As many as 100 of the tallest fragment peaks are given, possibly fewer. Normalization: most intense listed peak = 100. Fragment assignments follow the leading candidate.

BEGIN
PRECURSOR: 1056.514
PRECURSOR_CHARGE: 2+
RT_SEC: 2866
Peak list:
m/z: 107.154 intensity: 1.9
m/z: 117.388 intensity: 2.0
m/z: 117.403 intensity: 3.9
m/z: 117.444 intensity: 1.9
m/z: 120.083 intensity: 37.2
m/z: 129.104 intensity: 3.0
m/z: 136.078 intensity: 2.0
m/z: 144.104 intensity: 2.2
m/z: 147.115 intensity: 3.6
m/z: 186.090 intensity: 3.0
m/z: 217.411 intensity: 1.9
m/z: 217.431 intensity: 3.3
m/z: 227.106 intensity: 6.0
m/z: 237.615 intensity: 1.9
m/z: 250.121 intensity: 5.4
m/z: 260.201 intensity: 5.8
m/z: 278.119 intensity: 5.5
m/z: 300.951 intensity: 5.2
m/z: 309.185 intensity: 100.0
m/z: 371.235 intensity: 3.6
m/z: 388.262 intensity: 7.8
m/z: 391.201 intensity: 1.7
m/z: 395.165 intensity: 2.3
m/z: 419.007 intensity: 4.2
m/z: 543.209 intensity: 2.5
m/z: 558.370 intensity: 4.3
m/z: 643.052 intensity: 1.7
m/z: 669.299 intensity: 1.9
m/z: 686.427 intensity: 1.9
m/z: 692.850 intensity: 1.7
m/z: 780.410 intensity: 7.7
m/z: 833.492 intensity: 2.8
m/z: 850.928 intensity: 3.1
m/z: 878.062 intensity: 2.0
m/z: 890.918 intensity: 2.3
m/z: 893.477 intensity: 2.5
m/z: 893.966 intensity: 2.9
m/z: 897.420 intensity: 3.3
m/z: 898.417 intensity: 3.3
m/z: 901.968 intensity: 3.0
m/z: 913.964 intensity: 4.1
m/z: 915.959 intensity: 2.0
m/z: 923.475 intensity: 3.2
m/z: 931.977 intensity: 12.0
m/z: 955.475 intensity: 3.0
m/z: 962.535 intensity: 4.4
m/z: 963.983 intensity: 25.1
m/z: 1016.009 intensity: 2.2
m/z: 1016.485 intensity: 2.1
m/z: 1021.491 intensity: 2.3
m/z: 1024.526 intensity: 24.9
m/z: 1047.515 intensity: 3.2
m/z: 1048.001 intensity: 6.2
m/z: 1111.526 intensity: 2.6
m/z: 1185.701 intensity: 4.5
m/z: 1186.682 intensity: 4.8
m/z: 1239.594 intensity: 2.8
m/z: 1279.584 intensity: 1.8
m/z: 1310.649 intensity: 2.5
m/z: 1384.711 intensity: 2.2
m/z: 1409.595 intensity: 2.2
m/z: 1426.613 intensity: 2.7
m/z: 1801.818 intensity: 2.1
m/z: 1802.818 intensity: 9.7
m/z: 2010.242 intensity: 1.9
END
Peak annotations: F immonium 120.083, y1-H2O 129.104, y1 147.115, b2 186.090, y2 260.201, y3-NH3 371.235, y3 388.262, b4-NH3 395.165, internal PESND 543.209, y5 558.370, y6 686.427, y7 833.492, y14++ 850.928, y16-CH4SO++ 931.977, y16-NH3++ 955.475, y8 962.535, y16++ 963.983, parent-CH4SO++ 1024.526, parent-H2O++ 1047.515, parent-NH3++ 1048.001, b12-NH3 1409.595, b12 1426.613
Peptide: ANPESNDM(ox)FKEFQGIQIK
Estimated confidence: high
Competing matches: nothing close
Modified residues: oxidation on M8
Calculated monoisotopic mass: 2110.9994 Da
Bond coverage: 9 of 17
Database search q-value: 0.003
Protein: UPF0342 protein RAK27_15575 (RAK27_15575, A0AAW9JTA1)
Organism: Carnobacterium maltaromaticum
Residues the ladder does not order: A1-N2, P3-E4, S5-K10, G14-I15

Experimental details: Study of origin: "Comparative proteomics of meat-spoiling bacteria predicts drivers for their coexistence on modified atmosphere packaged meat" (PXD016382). Peptides were generated by digestion with trypsin. The measurements used Q Exactive HF-X as the mass spectrometer and HCD for fragmentation.